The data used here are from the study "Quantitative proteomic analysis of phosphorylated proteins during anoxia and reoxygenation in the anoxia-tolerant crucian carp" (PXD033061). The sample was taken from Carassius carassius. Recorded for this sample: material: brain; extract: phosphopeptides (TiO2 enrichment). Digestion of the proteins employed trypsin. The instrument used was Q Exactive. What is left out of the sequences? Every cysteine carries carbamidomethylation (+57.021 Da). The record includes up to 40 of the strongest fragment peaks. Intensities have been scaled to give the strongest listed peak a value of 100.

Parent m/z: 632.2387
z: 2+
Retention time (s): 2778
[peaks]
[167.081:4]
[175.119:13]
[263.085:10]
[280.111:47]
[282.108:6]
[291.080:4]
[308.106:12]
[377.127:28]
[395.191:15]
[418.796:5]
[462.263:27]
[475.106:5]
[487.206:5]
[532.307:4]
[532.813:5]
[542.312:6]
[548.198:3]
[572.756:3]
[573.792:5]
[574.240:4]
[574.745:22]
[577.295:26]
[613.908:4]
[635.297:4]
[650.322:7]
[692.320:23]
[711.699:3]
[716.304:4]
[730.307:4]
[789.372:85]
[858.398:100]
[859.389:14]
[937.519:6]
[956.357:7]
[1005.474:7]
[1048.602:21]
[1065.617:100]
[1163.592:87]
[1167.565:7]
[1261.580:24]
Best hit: CFS(ph)PDDSTVR - very high, 99%
Mods: phosphorylation on S3 | Formula: C48H75N14O22PS | Precursor error: -0.8 ppm | Intensity explained: 52% | Backbone bonds with an ion: 6 of 9 | From protein: LOW QUALITY PROTEIN: microtubule-associated protein 1A-like (LOC113106275, A0A6P6PRR7)
Peaks accounted for: 175.119: y1; 462.263: y4; 577.295: y5; 692.320: y6; 789.372: y7; 395.191: y7(2+); 956.357: y8; 308.106: b2; 475.106: b3; 858.398: y8-98; 1005.474: y9-98; 377.127: b3-98; 280.111: a2